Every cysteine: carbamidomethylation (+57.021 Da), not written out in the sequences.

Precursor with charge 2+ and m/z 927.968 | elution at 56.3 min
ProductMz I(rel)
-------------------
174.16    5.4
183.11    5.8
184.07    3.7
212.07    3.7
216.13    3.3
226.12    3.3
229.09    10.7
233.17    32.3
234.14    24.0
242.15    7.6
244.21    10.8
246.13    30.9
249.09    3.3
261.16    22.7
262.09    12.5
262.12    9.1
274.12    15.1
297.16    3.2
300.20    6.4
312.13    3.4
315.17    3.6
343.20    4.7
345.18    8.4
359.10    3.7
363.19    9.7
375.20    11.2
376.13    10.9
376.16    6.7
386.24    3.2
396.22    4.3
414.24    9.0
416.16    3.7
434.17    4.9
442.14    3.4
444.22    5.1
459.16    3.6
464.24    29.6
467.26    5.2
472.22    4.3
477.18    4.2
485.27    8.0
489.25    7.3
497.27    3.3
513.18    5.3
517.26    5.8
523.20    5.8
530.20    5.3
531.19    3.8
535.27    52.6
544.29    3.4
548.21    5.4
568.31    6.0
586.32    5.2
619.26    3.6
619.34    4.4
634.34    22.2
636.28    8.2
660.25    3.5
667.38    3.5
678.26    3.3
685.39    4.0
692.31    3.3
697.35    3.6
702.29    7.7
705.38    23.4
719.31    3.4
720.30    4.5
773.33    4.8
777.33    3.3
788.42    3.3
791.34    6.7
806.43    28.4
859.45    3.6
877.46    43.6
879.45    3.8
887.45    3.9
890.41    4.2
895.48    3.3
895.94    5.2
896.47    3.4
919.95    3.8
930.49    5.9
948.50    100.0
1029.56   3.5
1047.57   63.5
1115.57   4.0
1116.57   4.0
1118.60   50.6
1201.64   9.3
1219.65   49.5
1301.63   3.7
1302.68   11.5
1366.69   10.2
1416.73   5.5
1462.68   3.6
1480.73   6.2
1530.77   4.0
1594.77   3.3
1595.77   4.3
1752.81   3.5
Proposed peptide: IFNNM[+15.9949]TAVAATAVATESK
Probability correct: 99%
PTMs: oxidation on M5 | Chemical formula: C79H131N21O28S | Matched intensity: 75% | From protein: 60S acidic ribosomal protein P0 (EHI_090400, B1N2Z3)
Labelled peaks: 948.50: y(10)+, 1047.57: y(11)+, 535.27: y(5)+, 1118.60: y(12)+, 1219.65: y(13)+, 877.46: y(9)+, 233.17: a(2)+, 464.24: y(4)+, 806.43: y(8)+, 234.14: y(2)+, 705.38: y(7)+, 261.16: b(2)+, 634.34: y(6)+, 262.09: internal-NM[+15.9949], 1302.68: y(14)-CH4SO+, 375.20: b(3)+, 376.13: internal-NNM[+15.9949], 229.09: internal-NN, 1366.69: y(14)+, 363.19: y(3)+, 1201.64: y(13)-H2O+, 262.12: internal-FN, 345.18: y(3)-H2O+, 636.28: b(5)+, 242.15: internal-AVA, 489.25: b(4)+, 791.34: b(7)-NH3+, 376.16: internal-FNN, 1480.73: y(15)+, 930.49: y(10)-H2O+, 523.20: internal-FNNM[+15.9949], 517.26: y(5)-H2O+, 1416.73: y(15)-CH4SO+, 434.17: internal-NM[+15.9949]TA, 343.20: internal-TAVA, 720.30: b(6)-NH3+, 1595.77: y(16)+ iso1, 472.22: b(4)-NH3+, 890.41: b(8)-NH3+, 477.18: internal-NNM[+15.9949]T, 1530.77: y(16)-CH4SO+, 315.17: internal-AATA, 619.26: b(5)-NH3+, 859.45: y(9)-H2O+, 1029.56: y(11)-H2O+, 719.31: b(6)-H2O+, 1594.77: y(16)+, 788.42: y(8)-H2O+, 216.13: y(2)-H2O+, 249.09: internal-M[+15.9949]T

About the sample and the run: Origin (species): Entamoeba histolytica HM-1:IMSS. Conditions of this sample: strain: HM-1:IMSS; material: trophozoites; genotype: empty vector (pEhEx-HA mock); treatment: DSP crosslinking; medium: BIS medium; extract: anti-HA co-immunoprecipitation eluate. Proteolysis: trypsin. Spectrometer: Orbitrap Fusion Lumos.